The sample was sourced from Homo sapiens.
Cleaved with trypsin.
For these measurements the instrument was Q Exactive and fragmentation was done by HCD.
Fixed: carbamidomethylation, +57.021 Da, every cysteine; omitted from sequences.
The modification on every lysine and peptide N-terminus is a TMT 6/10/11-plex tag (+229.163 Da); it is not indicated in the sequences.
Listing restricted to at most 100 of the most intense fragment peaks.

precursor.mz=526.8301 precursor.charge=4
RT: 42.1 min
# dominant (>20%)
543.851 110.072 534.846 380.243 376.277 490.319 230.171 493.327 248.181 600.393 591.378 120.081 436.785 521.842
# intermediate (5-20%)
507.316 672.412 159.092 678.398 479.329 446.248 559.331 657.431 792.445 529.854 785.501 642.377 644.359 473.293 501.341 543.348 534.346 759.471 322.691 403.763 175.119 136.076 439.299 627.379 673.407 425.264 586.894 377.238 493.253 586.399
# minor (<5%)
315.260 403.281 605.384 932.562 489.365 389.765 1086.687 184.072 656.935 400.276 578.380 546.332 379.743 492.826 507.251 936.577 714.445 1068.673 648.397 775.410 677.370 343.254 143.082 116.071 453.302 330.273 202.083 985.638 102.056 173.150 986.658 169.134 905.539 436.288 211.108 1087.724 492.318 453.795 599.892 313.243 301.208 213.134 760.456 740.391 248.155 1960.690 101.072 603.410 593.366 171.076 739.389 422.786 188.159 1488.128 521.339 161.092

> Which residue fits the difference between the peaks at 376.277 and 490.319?
The interval measures 114.042 and matches asparagine (N), residue mass 114.043.

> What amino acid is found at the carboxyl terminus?
Lysine (K)

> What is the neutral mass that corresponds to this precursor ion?
A neutral mass of 2103.291 Da follows from (m/z − 1.00728) × 4.

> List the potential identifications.
1. KGDILTLLNSTNK: firm, 99%

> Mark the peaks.
184.072	int NS-H2O
202.083	int NS
230.171	whole tag
376.277	y1
380.243	b3++
436.785	b4++
473.293	y2-NH3
490.319	y2
493.327	b5++
534.846	b6-H2O++
543.851	b6++
600.393	b7++
656.935	b8++
678.398	y4
759.471	b3
775.410	y5-NH3
792.445	y5
985.638	b5
1068.673	b6-H2O
1086.687	b6

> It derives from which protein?
Spectrin alpha chain, non-erythrocytic 1 (SPTAN1, Q13813), residues 990 to 1002.

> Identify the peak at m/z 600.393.
The peak at m/z 600.393 is b7++: the first 7 residues (KGDILTL), charge 2+.

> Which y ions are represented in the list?
y1, y2, y4 and y5.